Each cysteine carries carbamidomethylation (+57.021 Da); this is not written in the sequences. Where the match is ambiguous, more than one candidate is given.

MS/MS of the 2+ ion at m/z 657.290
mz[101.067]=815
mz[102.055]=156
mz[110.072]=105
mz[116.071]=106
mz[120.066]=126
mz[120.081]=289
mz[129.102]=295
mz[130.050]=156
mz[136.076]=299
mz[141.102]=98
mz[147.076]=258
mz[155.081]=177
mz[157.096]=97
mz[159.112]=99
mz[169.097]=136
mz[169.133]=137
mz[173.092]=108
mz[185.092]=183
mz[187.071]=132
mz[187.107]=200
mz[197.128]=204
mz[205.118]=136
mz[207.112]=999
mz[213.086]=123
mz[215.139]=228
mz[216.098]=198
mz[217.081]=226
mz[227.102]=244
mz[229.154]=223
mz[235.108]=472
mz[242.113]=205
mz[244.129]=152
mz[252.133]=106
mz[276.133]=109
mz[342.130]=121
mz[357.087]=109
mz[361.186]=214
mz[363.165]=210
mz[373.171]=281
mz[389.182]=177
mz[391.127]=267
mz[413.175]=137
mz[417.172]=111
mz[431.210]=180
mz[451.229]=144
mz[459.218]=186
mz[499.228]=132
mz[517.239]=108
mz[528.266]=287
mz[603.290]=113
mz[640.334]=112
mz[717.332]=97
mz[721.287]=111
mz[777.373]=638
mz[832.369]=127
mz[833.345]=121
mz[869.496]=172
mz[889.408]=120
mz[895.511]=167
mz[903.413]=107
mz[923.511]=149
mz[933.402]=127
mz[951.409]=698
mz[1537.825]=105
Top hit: SFQPGFGSAGGSNT
Posterior probability: 90%
Calculated mass: 1312.5684 Da
Intensity explained: 29%
Backbone bonds with an ion: 4 of 13
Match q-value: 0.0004
Protein's organism: Mus musculus
What each peak is: 120.066 is y1; 951.409 is y11; 235.108 is b2; 363.165 is b3; 517.239 is b5; 102.055 is y1-18; 216.098 is y2-18; 217.081 is y2-17; 417.172 is y5-18; 933.402 is y11-18; 499.228 is b5-18; 207.112 is a2; 120.081 is F immonium

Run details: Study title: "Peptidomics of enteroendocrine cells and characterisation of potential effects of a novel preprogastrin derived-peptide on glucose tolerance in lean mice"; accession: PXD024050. The analysed material came from Mus musculus. Which protease was used? None; the peptides were measured undigested. Instrument for these spectra: Q Exactive.